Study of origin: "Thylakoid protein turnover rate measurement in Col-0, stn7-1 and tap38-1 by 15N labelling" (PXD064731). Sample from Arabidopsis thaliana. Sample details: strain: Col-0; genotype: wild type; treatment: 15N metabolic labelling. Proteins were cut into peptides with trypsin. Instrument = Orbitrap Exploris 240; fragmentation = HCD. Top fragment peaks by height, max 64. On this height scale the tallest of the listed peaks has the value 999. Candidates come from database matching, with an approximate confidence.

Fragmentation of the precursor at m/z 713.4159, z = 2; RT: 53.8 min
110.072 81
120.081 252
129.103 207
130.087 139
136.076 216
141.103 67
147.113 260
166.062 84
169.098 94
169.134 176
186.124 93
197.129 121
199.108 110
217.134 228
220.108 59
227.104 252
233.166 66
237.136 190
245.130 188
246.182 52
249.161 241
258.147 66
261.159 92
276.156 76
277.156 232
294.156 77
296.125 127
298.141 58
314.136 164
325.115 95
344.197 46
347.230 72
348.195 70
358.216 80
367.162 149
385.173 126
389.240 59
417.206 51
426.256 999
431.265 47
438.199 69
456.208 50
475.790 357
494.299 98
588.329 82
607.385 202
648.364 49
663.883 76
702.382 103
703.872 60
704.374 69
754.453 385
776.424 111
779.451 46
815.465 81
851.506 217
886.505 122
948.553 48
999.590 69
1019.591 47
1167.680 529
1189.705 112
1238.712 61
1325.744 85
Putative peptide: VHGLAGIFSLGLNK - 99%
Modified residues: none
Elemental formula: C66H108N18O17
Precursor error: +2.3 ppm
Backbone bonds with an ion: 8 of 13
Measured neutral mass: 1424.817 Da
Stretches of unproven order: G6-L10, G11-L12
Annotation: 110.072 (immonium H) | 120.081 (immonium F) | 129.103 (y1-H2O) | 130.087 (y1-NH3) | 147.113 (y1) | 237.136 (b2) | 261.159 (y2) | 294.156 (b3) | 431.265 (y4) | 663.883 (y13 2+) | 948.553 (y9) | 1019.591 (y10) | 1189.705 (y12)